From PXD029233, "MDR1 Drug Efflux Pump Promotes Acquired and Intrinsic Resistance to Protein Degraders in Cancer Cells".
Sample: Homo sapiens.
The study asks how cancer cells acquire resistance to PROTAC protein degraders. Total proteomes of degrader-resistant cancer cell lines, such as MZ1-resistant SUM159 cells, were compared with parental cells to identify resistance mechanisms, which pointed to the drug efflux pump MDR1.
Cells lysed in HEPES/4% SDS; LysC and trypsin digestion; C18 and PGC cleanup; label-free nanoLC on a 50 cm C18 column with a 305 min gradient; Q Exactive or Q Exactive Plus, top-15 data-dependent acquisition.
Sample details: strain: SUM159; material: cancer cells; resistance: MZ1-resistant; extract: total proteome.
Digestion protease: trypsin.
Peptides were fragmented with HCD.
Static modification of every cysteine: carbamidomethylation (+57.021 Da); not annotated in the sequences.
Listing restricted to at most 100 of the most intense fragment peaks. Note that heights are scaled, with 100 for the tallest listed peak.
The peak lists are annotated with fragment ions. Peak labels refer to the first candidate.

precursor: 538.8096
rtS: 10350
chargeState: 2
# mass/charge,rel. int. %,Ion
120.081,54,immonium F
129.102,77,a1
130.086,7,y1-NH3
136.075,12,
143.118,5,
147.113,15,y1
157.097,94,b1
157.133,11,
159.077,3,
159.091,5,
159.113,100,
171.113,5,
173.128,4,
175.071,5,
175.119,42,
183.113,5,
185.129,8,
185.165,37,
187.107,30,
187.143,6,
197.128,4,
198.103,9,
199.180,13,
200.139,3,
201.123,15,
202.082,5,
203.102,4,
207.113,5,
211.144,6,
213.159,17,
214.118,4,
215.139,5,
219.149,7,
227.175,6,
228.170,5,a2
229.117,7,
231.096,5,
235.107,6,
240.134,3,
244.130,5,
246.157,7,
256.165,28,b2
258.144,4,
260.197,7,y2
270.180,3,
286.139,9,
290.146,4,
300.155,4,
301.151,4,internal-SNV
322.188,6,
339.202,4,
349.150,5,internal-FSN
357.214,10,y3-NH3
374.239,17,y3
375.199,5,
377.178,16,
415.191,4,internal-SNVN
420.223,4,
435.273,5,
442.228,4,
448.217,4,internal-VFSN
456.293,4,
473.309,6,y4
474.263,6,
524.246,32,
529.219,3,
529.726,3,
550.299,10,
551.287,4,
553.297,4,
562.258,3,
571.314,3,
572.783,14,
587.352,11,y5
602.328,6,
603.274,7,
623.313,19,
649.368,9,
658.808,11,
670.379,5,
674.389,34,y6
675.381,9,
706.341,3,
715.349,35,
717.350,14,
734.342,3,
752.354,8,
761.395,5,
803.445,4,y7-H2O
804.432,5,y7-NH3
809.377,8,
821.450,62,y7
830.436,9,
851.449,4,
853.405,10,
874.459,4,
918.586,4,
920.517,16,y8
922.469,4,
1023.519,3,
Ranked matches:
- [Carbamyl]-LVFSNVNLK (prob. 0.85)
- other (prob. 0.15)
Modified residues: carbamylation on the N-terminus | Elemental formula: C49H81N13O14 | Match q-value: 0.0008 | Protein's organism: Homo sapiens | Measured neutral mass: 1075.605 Da